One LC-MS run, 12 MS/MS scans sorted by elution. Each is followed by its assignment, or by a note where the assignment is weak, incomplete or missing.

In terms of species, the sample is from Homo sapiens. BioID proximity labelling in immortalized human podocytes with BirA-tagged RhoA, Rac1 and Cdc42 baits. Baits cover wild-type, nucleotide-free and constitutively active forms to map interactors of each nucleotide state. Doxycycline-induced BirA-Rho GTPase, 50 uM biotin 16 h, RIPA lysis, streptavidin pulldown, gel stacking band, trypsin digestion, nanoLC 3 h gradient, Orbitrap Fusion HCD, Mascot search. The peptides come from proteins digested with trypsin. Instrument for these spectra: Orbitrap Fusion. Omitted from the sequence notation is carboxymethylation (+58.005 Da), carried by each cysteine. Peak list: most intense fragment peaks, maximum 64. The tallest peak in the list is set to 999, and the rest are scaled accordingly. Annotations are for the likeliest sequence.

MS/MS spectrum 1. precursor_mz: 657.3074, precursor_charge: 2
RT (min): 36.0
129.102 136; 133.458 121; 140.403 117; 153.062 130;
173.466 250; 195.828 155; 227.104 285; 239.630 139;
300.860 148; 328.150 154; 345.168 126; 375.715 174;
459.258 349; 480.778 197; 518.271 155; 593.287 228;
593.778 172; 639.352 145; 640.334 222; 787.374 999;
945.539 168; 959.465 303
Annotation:
  959.465 y7
  227.104 b2
  129.102 y1-H2O
Peptide call: EPQYLEMEFK (prob. 0.60) / something else (prob. 0.40)

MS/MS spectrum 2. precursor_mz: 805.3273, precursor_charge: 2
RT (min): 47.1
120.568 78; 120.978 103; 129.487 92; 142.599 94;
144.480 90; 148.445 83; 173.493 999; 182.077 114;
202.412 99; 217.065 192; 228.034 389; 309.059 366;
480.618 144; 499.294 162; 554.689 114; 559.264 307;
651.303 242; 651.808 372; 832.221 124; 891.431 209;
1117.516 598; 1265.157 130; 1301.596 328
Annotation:
  891.431 y8
  1117.516 y10
  559.264 y10^2
  1301.596 y12
  651.303 y12^2
  309.059 b2
  651.808 y12^2 iso1
Peptide call: CM(ox)PSPEAQSEETAR (prob. 0.60) / something else (prob. 0.40)

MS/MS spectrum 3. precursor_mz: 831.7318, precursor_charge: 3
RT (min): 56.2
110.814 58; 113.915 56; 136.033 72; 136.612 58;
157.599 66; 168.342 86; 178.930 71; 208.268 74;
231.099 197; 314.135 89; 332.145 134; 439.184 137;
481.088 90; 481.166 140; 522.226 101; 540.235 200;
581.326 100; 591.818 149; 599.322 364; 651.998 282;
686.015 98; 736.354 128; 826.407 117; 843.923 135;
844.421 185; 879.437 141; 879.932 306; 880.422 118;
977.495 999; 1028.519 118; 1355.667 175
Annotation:
  599.322 y5
  591.818 y10^2
  843.923 y15^2
  879.437 y16^2
  977.495 y18^2
  439.184 b4
  540.235 b5
  736.354 b7
  522.226 b5-H2O
  231.099 internal TE
  844.421 y15^2 iso1
Peptide call: (pyro)-QPTETPVASQSSDKPSRDPETPR (prob. 0.60) / something else (prob. 0.40)

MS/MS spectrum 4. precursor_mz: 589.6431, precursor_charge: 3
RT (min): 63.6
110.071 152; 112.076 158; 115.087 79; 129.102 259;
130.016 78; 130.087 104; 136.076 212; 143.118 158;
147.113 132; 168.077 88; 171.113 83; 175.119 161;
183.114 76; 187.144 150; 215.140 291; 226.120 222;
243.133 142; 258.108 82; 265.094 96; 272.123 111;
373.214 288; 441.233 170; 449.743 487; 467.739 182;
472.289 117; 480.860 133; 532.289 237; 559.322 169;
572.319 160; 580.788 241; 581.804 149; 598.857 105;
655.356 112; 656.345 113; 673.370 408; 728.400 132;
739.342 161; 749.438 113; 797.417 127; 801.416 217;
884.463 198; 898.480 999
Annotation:
  175.119 y1
  373.214 y3
  472.289 y4
  559.322 y5
  673.370 y6
  801.416 y7
  898.480 y8
  449.743 y8^2
  171.113 b2
  655.356 y6-H2O
  656.345 y6-NH3
  441.233 y8-NH3^2
  739.342 b7-NH3
  143.118 a2
  226.120 internal PQ
Peptide call: GLSQNQQIPQNSVTPR (prob. 0.99)
PTMs: none
Molecular formula: C73H123N25O26
Backbone bonds with an ion: 8 of 15
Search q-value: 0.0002

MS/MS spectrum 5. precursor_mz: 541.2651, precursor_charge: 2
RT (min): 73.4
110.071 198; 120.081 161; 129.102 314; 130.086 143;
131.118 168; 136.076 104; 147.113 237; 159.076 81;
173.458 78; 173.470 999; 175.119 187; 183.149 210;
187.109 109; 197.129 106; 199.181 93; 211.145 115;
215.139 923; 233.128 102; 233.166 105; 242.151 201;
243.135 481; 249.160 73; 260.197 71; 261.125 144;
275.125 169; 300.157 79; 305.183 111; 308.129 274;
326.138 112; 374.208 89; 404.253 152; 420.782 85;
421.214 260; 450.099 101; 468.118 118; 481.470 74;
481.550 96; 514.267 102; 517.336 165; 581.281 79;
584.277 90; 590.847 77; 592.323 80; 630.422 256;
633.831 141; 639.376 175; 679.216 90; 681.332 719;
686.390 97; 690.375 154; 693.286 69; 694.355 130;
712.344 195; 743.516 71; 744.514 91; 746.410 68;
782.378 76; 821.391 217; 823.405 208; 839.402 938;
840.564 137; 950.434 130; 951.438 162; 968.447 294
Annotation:
  147.113 y1
  308.129 y2
  421.214 y3
  584.277 y4
  681.332 y5
  782.378 y6
  839.402 y7
  968.447 y8
  243.135 b2
  300.157 b3
  129.102 y1-H2O
  130.086 y1-NH3
  821.391 y7-H2O
  950.434 y8-H2O
  215.139 a2
  159.076 internal GT
  233.128 internal PY-CO
  261.125 internal PY
  374.208 internal PYL
  136.076 imm. Y
Peptide call: LEGTPYLCK (prob. 0.99)
PTMs: only the fixed ones
Molecular formula: C48H76N10O16S
Backbone bonds with an ion: 8 of 8
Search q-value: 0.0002

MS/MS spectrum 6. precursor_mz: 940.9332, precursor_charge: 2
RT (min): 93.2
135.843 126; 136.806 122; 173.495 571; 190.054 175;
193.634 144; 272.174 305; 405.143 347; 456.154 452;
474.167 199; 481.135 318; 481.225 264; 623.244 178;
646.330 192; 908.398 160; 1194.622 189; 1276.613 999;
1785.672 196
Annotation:
  272.174 y2
  646.330 y5
  1276.613 y10
  190.054 b1
  405.143 b3
  474.167 b4-H2O
Peptide call: (ac)-M(ox)NTSIPYQQNPYNPR (prob. 0.90)
PTMs: acetylation on the N-terminus and oxidation on M1
Molecular formula: C81H121N23O27S
Backbone bonds with an ion: 5 of 14
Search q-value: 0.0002

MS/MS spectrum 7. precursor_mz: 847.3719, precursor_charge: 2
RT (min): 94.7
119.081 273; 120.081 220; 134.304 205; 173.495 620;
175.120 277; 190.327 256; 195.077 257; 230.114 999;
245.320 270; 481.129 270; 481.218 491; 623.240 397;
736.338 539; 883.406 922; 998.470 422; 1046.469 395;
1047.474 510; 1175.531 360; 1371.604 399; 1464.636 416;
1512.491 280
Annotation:
  175.120 y1
  623.240 y5
  736.338 y6
  883.406 y7
  1046.469 y8
  1464.636 y12
  230.114 b2
  120.081 imm. F
  1047.474 y8 iso1
Peptide call: TQTSTEYFLEACSR (prob. 0.90)
PTMs: only the fixed ones
Molecular formula: C71H108N18O28S
Backbone bonds with an ion: 6 of 13
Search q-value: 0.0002

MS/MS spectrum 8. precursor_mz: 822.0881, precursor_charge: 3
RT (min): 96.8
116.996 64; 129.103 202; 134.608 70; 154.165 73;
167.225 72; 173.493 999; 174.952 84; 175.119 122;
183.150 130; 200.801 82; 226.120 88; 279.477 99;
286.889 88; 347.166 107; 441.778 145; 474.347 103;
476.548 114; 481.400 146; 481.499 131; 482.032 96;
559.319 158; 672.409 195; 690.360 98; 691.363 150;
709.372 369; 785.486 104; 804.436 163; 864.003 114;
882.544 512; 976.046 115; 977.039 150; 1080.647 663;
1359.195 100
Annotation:
  175.119 y1
  347.166 y3
  559.319 y5
  672.409 y6
  785.486 y7
  882.544 y8
  441.778 y8^2
  1080.647 y10
Peptide call: GSSGPQPAKPCSGATPTPLLLVGDR (prob. 0.90)
PTMs: only the fixed ones
Molecular formula: C105H174N30O36S
Backbone bonds with an ion: 7 of 24
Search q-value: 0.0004

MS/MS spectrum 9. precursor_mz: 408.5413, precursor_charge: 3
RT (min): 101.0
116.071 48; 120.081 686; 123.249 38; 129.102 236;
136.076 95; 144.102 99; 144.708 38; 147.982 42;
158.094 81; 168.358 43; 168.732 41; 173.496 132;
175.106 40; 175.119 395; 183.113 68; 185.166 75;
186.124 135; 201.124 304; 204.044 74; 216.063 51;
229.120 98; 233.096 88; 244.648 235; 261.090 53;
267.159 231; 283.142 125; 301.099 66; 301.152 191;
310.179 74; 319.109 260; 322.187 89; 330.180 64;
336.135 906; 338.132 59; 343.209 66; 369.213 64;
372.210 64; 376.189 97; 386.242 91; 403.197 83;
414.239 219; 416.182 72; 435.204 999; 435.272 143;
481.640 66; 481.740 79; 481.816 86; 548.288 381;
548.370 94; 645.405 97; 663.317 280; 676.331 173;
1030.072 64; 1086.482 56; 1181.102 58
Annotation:
  175.119 y1
  336.135 y2
  435.204 y3
  548.288 y4
  663.317 y5
  186.124 b2
  301.152 b3
  414.239 b4
  676.331 b6
  158.094 y1-NH3
  319.109 y2-NH3
  283.142 b3-H2O
  386.242 a4
  201.124 internal DL-CO
  229.120 internal DL
  233.096 internal VC-CO
  261.090 internal VC
  376.189 internal DLF
  120.081 imm. F
Peptide call: GKDLFDLVCR (prob. 0.99)
PTMs: only the fixed ones
Molecular formula: C53H86N14O17S
Backbone bonds with an ion: 8 of 9
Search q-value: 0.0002

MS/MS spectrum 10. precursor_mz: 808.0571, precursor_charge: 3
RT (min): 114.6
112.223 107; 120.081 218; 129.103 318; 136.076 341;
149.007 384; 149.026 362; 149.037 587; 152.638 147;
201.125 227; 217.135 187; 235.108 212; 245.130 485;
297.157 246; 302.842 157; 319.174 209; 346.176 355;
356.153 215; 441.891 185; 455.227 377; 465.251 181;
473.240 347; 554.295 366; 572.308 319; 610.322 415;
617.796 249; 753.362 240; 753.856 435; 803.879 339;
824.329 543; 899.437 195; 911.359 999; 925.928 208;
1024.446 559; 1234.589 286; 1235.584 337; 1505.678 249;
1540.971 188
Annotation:
  319.174 y3
  824.329 y7
  911.359 y8
  1024.446 y9
  1234.589 y11
  617.796 y11^2
  753.362 y14^2
  803.879 y15^2
  925.928 y17^2
  473.240 b6
  572.308 b7
  245.130 y2-NH3
  297.157 b4-H2O
  455.227 b6-H2O
  554.295 b7-H2O
  129.103 a2
  201.125 internal LS
  346.176 internal PFT
  120.081 imm. F
  1235.584 y11 iso1
Peptide call: GVSASAVPFTPSSPLLSCSQEGSR (prob. 0.90)
PTMs: only the fixed ones
Molecular formula: C102H164N28O38S
Backbone bonds with an ion: 9 of 23
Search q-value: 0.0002

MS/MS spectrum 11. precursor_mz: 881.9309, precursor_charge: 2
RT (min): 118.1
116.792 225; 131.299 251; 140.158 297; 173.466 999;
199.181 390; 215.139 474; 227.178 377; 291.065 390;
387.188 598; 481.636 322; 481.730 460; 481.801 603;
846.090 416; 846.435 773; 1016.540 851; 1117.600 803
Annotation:
  846.435 y7
  1016.540 y9
  1117.600 y10
  215.139 a2
  387.188 internal TGID
Peptide call: EICELTGIDQSVLER (prob. 0.60) / something else (prob. 0.40)

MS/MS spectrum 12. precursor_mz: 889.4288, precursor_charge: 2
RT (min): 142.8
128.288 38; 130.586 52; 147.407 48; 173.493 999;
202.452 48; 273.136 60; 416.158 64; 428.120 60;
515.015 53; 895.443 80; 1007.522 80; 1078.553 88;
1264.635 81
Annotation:
  1007.522 y8
  1078.553 y9
  416.158 b3
  273.136 a2
Peptide call: NWDVNAALSDFEQLR (prob. 0.60) / something else (prob. 0.40)